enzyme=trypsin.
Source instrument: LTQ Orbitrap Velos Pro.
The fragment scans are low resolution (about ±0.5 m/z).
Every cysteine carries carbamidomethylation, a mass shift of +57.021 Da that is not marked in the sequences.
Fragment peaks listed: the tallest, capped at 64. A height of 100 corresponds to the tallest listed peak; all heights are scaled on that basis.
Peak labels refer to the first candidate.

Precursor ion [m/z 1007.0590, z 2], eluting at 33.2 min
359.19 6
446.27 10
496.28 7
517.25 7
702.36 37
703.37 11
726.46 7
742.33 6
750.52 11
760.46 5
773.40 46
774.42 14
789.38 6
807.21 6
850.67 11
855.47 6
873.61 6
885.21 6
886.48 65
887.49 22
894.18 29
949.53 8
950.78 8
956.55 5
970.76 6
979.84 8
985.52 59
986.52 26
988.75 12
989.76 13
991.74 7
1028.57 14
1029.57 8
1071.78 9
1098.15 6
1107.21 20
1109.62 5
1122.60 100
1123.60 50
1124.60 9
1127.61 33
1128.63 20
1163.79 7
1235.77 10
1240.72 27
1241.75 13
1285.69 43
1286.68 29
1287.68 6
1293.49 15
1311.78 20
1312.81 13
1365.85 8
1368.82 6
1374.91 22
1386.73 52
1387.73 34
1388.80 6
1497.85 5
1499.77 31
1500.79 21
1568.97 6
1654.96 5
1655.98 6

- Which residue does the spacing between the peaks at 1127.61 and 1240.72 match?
  The two peaks differ by 113.11; this matches leucine or isoleucine (L/I), residue mass 113.08.

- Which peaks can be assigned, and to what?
  359.19 -> y3, 446.27 -> y4, 517.25 -> y5, 702.36 -> y7, 773.40 -> y8, 886.48 -> y9, 985.52 -> y10, 1122.60 -> y11, 1285.69 -> y12, 1386.73 -> y13, 1499.77 -> y14, 750.52 -> y14++, 807.21 -> y15++, 850.67 -> y16++, 894.18 -> y17++, 1028.57 -> b9, 1127.61 -> b10, 1240.72 -> b11, 1311.78 -> b12, 1368.82 -> b13, 1654.96 -> b16, 496.28 -> b5-H2O, 873.61 -> b8-H2O, 1109.62 -> b10-H2O, 703.37 -> y7 13C, 774.42 -> y8 13C, 887.49 -> y9 13C, 986.52 -> y10 13C, 1029.57 -> b9 13C, 1123.60 -> y11 13C, 1128.63 -> b10 13C, 1241.75 -> b11 13C, 1286.68 -> y12 13C, 1312.81 -> b12 13C, 1387.73 -> y13 13C, 1500.79 -> y14 13C, 1655.98 -> b16 13C

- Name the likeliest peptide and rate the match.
  LLSSILTYHVIAGQASPSR
Reliability: high, 99%
Other candidates: nothing close

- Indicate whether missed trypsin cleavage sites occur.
  Missed sites: 0.

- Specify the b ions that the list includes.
  b9, b10, b11, b12, b13 and b16.

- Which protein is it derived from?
  Cell surface glycolipoprotein MPT83 (mpt83, P9WNF3), residues 149 to 167.